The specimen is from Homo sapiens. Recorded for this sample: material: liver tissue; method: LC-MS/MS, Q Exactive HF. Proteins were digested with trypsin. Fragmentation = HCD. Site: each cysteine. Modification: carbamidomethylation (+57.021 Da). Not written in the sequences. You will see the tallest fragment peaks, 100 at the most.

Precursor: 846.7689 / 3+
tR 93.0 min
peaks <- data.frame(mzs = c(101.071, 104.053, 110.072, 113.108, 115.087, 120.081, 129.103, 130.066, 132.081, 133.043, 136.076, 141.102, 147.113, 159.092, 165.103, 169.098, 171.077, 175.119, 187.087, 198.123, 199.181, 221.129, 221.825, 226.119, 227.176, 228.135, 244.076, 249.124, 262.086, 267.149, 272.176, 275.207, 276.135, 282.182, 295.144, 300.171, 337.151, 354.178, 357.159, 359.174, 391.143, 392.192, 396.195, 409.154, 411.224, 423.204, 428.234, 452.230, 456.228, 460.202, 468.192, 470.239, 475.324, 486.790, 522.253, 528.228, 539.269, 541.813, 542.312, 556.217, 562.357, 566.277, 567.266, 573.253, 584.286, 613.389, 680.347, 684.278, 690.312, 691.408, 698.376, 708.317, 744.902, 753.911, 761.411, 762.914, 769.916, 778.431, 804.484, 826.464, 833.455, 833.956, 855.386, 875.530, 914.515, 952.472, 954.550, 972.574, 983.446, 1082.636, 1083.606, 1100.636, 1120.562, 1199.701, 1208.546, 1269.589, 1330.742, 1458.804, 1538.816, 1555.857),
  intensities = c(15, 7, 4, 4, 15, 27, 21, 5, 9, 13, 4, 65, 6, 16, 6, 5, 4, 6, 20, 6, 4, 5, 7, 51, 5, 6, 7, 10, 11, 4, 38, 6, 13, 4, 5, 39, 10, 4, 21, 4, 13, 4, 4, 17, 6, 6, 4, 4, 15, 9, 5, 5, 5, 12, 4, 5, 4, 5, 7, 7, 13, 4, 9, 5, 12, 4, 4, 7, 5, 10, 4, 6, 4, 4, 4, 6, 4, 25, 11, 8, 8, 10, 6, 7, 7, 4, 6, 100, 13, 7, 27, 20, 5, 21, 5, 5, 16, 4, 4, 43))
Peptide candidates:
- LWCTFFQPQMVQPALESSLKK | 99%
Theoretical neutral mass: 2537.2811 Da; Intensity explained: 77%; Bonds covered: 15 of 20; Protein: Aldo-keto reductase family 1 member C4 (AKR1C4, P17516); Neutral mass: 2537.285 Da; Order not fixed by the main ion series: L1-W2, T4-F5, P13-A14, L15-E16, S18-L19
Labelled peaks:
imm Q: 101.071
imm M: 104.053
imm F: 120.081
y1-H2O: 129.103
imm C(cam): 133.043
PA-CO internal: 141.102
y1: 147.113
imm W: 159.092
PA internal: 169.098
QP-CO internal: 198.123
TF-CO internal: 221.129
QP internal: 226.119
VQ internal: 228.135
CT-H2O internal: 244.076
TF internal: 249.124
CT internal: 262.086
FF-CO internal: 267.149
a2: 272.176
y2: 275.207
FQ internal: 276.135
PAL internal: 282.182
FF internal: 295.144
b2: 300.171
QPQ internal: 354.178
PQM internal: 357.159
QMV internal: 359.174
CTF-H2O internal: 391.143
TFF internal: 396.195
CTF internal: 409.154
PALE internal: 411.224
FFQ internal: 423.204
PQMV internal: 456.228
b3: 460.202
y4: 475.324
y9++: 486.790
y10-H2O++: 541.813
y10-NH3++: 542.312
y5: 562.357
PQMVQ internal: 584.286
b5-H2O: 690.312
b5: 708.317
y14-NH3++: 769.916
y14++: 778.431
y7: 804.484
y15-H2O++: 833.455
y15-H2O++ isotope: 833.956
b6: 855.386
y9: 972.574
b7: 983.446
y10-NH3: 1083.606
y10: 1100.636
y11: 1199.701
b9: 1208.546
y12: 1330.742
y13: 1458.804
y14-NH3: 1538.816
y14: 1555.857